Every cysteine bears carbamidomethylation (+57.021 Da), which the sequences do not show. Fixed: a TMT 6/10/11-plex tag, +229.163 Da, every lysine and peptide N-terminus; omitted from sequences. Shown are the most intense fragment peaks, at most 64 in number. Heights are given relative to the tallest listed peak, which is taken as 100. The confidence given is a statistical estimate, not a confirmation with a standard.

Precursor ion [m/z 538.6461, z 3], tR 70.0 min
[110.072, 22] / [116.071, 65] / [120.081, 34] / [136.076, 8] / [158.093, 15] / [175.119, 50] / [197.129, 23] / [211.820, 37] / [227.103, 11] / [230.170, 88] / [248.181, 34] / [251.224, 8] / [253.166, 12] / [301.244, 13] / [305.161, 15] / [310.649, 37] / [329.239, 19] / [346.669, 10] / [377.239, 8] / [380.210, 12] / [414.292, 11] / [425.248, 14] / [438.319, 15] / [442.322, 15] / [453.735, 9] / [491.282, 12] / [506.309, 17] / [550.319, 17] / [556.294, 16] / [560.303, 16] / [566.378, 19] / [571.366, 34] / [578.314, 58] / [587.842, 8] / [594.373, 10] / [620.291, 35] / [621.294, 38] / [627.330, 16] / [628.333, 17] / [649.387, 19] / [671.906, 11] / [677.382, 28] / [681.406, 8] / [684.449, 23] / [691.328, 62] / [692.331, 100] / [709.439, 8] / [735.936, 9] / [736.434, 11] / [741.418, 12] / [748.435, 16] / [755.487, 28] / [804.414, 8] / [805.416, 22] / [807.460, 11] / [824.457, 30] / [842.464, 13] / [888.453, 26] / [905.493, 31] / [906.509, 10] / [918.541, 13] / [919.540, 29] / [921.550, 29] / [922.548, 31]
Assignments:
| m/z | ion |
|---|---|
| 116.07 | y1 |
| 120.08 | Imm-F |
| 227.10 | y2-NH3 |
| 230.17 | intact tag |
| 377.24 | b1 |
| 491.28 | b3 |
| 550.32 | a4 |
| 560.30 | b4-H2O |
| 578.31 | b4 |
| 587.84 | b9++ |
| 649.39 | a5 |
| 677.38 | b5 |
| 709.44 | y6 |
| 741.42 | b12-NH3++ |
| 807.46 | precursor++ |
| 824.46 | y7 |
| 905.49 | b7 |
| 919.54 | y8-H2O |
Assignment: FGGSVIDIRPVQP
Estimated confidence: secure
Modified residues: only the fixed ones
Formula: C71[13C]4H121N18[15N]O20
Error: +1.5 ppm
Matched intensity: 33%
Bond coverage: 8 of 12
Organism: Synechococcus elongatus
Order not shown by the fragments: I8-R9, P10-Q12
Likely co-fragmented peptide: VIELAFR (2+), giving y1 175.12, b2 442.32, y4 506.31, b3 571.37, b4 684.45, y6 748.44, b5 755.49

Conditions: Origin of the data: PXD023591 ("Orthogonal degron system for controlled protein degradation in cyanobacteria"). The sample was sourced from Synechococcus elongatus PCC 7942 = FACHB-805. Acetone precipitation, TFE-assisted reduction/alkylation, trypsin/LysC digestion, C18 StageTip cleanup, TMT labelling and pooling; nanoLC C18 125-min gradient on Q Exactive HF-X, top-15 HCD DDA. Sample details: strain: PCC 7942; method: TMT labelling, nanoLC-MS/MS Q Exactive HF-X, HCD DDA; mixed conditions: uninduced, 2 h induced, 4 h induced degron system (3 replicates each). The protease used was trypsin.